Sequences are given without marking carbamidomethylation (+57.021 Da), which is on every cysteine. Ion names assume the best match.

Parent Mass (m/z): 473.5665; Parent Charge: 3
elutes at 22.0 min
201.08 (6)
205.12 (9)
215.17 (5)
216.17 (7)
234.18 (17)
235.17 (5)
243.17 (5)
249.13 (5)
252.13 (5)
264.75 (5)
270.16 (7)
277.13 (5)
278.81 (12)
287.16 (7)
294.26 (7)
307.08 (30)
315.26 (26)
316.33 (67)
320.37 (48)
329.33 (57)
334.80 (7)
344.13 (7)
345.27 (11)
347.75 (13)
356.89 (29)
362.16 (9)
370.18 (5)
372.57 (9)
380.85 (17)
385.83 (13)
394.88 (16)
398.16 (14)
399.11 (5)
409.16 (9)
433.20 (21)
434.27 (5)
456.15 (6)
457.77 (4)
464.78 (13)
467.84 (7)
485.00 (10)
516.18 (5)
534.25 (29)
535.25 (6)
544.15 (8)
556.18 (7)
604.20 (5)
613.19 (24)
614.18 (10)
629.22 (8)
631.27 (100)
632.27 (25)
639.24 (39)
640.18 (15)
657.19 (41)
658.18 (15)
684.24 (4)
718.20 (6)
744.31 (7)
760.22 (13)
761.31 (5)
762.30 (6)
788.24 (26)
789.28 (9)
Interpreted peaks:
234.18	y2
362.16	y3
433.20	y4
534.25	y5
631.27	y6
316.33	y6(2+)
762.30	y7
294.26	b2
409.16	b3
205.12	b3(2+)
556.18	b4
278.81	b4(2+)
657.19	b5
329.33	b5(2+)
788.24	b6
394.88	b6(2+)
216.17	y2-H2O
344.13	y3-H2O
516.18	y5-H2O
307.08	y6-H2O(2+)
744.31	y7-H2O
277.13	b2-NH3
639.24	b5-H2O
385.83	b6-H2O(2+)
434.27	y4 M+1
535.25	y5 M+1
632.27	y6 M+1
658.18	b5 M+1
789.28	b6 M+1
Assignment: HRDFTMPTAQSK (prob. 99%)
Modifications: none
Theoretical neutral mass: 1417.6772 Da
Precursor mass error: +0.3 ppm
Intensity explained: 62%
Bond coverage: 9 of 11
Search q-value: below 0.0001
Species: Bacillus subtilis
Neutral mass: 1417.678 Da

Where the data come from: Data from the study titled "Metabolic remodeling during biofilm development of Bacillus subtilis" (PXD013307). The sample is from Bacillus subtilis subsp. subtilis NCIB 3610 = ATCC 6051 = DSM 10. Recorded for this sample: strain: NCIB 3610; material: pellicle biofilm cells; time: 32 h. For digestion, trypsin was used. Note that fragmentation was by HCD. Fragment m/z values are accurate only to about 0.5.